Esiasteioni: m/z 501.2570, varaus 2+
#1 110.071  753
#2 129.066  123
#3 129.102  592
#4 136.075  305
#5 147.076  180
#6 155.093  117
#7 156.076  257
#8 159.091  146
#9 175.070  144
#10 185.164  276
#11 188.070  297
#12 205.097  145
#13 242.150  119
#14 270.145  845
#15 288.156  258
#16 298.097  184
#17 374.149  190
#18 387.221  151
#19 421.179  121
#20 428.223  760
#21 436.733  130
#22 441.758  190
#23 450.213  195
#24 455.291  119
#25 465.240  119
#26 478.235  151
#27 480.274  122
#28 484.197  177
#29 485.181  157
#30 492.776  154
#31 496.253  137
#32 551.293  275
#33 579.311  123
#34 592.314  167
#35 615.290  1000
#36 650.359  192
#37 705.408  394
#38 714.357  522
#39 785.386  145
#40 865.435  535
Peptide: SSLVIQM[Oxidation]AH
Assignment confidence: 0.98
Mods: oxidation on M7; Molecular formula: C42H72N12O14S; Error: -1.7 ppm; Share of listed intensity explained: 48%; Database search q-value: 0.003; Protein match: A-kinase anchor protein 4 (AKAP4, Q5JQC9); Position in protein: 225-233; Protein's organism: Homo sapiens; Observed mass: 1000.499 Da; Cleavage: one end was not made by the enzyme; Order taken from the database: I5-Q6, M7-A8
Fragment ions:
m/z 615.290: y5+
m/z 270.145: b3-H2O+
m/z 110.071: imm H
m/z 714.357: y6+
m/z 551.293: y5-CH4SO+
m/z 288.156: b3+
m/z 156.076: y1+
m/z 650.359: y6-CH4SO+
m/z 374.149: y3+
m/z 147.076: a2+
m/z 484.197: y4-H2O+
m/z 485.181: y4-NH3+
m/z 387.221: b4+
m/z 175.070: b2+
m/z 242.150: internal-IQ

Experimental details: Taxon: Homo sapiens. Conditions of this sample: material: sperm; extract: acid-extracted protamines, gel bands of protamine 1 and 2. For digestion, chymotrypsin was used. Acquisition was done on Orbitrap Fusion Lumos.